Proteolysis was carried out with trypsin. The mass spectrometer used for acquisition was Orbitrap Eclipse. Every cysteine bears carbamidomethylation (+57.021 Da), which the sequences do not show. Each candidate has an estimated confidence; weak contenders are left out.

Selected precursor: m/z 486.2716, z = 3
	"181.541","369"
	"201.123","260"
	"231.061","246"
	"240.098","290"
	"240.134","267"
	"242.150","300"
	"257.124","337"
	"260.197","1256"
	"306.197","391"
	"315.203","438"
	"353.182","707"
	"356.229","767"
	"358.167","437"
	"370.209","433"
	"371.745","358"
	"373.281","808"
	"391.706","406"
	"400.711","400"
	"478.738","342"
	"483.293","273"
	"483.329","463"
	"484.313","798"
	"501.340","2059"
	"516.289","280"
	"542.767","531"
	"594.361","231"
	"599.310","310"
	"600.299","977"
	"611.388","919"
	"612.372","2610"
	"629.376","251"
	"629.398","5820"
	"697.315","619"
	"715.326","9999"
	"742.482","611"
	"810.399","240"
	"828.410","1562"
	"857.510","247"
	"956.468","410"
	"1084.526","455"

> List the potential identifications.
* KQVEDDIQQLLK | 99%

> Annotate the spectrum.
{"b6": 715.326, "y5": 629.398, "y5-NH3": 612.372, "y4": 501.340, "b7": 828.410, "y2": 260.197, "b5": 600.299, "y3": 373.281, "y4-NH3": 484.313, "b3": 356.229, "b6-H2O": 697.315, "y6": 742.482, "b9++": 542.767, "y4-H2O": 483.329, "b9": 1084.526, "y5++": 315.203, "b6++": 358.167, "int. IQQ": 370.209, "b8": 956.468, "y6++": 371.745, "b8++": 478.738, "int. QQ": 257.124, "b10++": 599.310, "int. IQ": 242.150, "int. IQQL": 483.293, "b2-NH3": 240.134, "y7": 857.510, "int. DD": 231.061, "b7-H2O": 810.399}

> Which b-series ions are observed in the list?
b3, b5, b6, b7, b8, b9 and b10.

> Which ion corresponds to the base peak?
What appears at m/z 715.326 is b6, namely the first 6 residues (KQVEDD), charge 1+.

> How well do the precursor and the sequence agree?
Calc. m/z 486.2717, error -0.2 ppm.

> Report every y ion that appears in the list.
y2, y3, y4, y5, y6 and y7.